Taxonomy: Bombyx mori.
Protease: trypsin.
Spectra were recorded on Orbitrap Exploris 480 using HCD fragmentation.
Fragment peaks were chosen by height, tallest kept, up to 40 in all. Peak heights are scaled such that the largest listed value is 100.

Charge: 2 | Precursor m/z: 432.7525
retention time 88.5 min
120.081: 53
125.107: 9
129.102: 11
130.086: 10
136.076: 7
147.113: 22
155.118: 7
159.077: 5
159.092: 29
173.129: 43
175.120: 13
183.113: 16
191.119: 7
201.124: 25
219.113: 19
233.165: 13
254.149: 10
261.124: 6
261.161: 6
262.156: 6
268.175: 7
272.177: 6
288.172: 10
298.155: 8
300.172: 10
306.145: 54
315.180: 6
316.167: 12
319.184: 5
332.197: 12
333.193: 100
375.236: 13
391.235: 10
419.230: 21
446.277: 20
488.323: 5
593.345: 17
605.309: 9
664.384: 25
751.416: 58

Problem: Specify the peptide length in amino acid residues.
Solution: It has 7 residues.

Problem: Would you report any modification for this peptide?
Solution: Nope.

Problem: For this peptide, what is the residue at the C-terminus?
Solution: K, that is, lysine.

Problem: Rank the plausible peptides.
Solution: LSAFIWK
Confidence: 99%

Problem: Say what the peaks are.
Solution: {"147.113": "y1 +K", "333.193": "y2 +W", "446.277": "y3 +I", "593.345": "y4 +F", "664.384": "y5 +A", "751.416": "y6 +S", "201.124": "b2 +LS", "419.230": "b4 +AF", "129.102": "y1-H2O", "130.086": "y1-NH3", "315.180": "y2-H2O", "316.167": "y2-NH3", "183.113": "b2-H2O", "254.149": "b3-H2O", "173.129": "a2", "391.235": "a4", "159.077": "internal SA", "191.119": "internal AF-CO", "219.113": "internal AF", "233.165": "internal FI-CO", "261.161": "internal FI", "272.177": "internal IW-CO", "300.172": "internal IW", "306.145": "internal SAF", "332.197": "internal AFI", "120.081": "immonium F", "159.092": "immonium W"}

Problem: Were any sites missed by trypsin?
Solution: Zero.

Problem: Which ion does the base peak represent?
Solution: For m/z 333.193, the assignment is y2: the last 2 residues (WK), charge 1+.

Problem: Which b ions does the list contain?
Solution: b2 and b4.